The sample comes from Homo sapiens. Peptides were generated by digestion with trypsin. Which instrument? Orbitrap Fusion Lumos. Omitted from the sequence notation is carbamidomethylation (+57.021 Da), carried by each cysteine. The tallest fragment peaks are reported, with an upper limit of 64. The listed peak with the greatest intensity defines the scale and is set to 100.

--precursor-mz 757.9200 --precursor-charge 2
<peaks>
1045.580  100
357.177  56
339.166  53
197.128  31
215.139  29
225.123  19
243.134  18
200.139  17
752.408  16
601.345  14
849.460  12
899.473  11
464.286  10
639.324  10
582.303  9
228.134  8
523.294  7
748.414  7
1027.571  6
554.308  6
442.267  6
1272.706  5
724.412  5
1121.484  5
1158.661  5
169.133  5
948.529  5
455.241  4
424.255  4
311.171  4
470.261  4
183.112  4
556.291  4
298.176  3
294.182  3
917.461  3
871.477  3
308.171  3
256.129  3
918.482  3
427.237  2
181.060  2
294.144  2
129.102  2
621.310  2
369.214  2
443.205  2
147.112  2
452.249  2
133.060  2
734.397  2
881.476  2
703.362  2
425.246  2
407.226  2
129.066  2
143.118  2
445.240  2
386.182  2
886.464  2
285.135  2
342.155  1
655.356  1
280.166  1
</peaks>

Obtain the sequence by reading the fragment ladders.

Precursor m/z = 757.9200, charge = 2+, neutral mass = 1513.825 Da.

y ladder, read from the C-terminal end, beginning with water plus a proton (19.018):
y1 147.112: +128.094 = K
y2 294.182: +147.070 = F
y4 464.286: +170.104 = perhaps A + V, or G + L/I (order unknown)
y5 601.345: +137.059 = H
y6 748.414: +147.069 = F
y7 849.460: +101.046 = T
y8 948.529: +99.069 = V
y9 1045.580: +97.051 = P
y10 1158.661: +113.081 = L/I
y11 1272.706: +114.045 = N
End of the y ladder to MH+: 242.13 = perhaps E + L/I, or K + N (order unknown)

b series, reading in from the N-terminus, initial value a proton (1.007):
b2 243.134: +242.127 = perhaps E + L/I, or K + N (order unknown)
b3 357.177: +114.043 = N
b4 470.261: +113.084 = L/I

That gives [242.127]NLPVTFH[170.104]FK; these steps do not settle the rest. Any L could be I.

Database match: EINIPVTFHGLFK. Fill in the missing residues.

EI accounts for the 242.127 gap (calc. 242.127).
GL accounts for the 170.104 gap (calc. 170.106).
Whole peptide: calculated 1513.829 Da, measured 1513.825.

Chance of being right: 99%
Peak assignments: 129.102 y1-H2O; 147.112 y1; 169.133 internal PV-CO; 197.128 internal PV; 200.139 internal IN-CO; 215.139 a2; 225.123 b2-H2O; 228.134 internal IN; 243.134 b2; 280.166 internal PVT-H2O; 285.135 internal FH; 294.182 y2; 298.176 internal PVT; 308.171 internal HGL; 339.166 b3-H2O; 342.155 internal FHG; 357.177 b3; 386.182 internal TFH; 424.255 internal NIPV; 442.267 a4; 443.205 internal TFHG; 452.249 b4-H2O; 455.241 internal FHGL; 464.286 y4; 470.261 b4; 523.294 y9(2+); 582.303 internal PVTFH; 601.345 y5; 639.324 internal PVTFHG; 748.414 y6; 849.460 y7; 948.529 y8; 1027.571 y9-H2O; 1045.580 y9; 1158.661 y10; 1272.706 y11